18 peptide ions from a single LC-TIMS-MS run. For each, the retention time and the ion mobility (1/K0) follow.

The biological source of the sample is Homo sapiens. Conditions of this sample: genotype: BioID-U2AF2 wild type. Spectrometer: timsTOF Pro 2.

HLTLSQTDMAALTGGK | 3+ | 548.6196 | 60.7 min | 0.891
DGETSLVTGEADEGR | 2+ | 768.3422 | 48.3 min | 1.027
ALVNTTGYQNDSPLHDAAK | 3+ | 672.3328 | 53.5 min | 0.971
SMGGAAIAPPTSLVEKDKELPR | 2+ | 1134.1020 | 61.0 min | 1.283
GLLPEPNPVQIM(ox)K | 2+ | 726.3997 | 68.6 min | 1.025
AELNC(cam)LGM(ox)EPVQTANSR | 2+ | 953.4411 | 52.4 min | 1.146
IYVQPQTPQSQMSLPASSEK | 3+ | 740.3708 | 60.2 min | 0.959
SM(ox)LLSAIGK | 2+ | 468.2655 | 53.6 min | 0.848
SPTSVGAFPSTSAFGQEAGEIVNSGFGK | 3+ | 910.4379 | 89.6 min | 1.041
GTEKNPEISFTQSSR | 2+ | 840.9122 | 38.8 min | 1.079
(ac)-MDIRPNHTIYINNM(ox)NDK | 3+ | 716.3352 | 58.2 min | 0.923
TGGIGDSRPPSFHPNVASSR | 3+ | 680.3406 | 43.8 min | 0.923
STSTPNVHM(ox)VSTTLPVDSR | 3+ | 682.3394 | 52.0 min | 0.915
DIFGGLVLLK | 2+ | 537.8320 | 95.3 min | 0.911
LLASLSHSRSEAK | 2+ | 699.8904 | 66.3 min | 1.049
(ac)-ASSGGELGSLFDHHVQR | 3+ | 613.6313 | 64.1 min | 0.902
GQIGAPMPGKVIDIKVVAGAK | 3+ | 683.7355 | 66.2 min | 1.013
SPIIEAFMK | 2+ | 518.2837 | 71.7 min | 0.870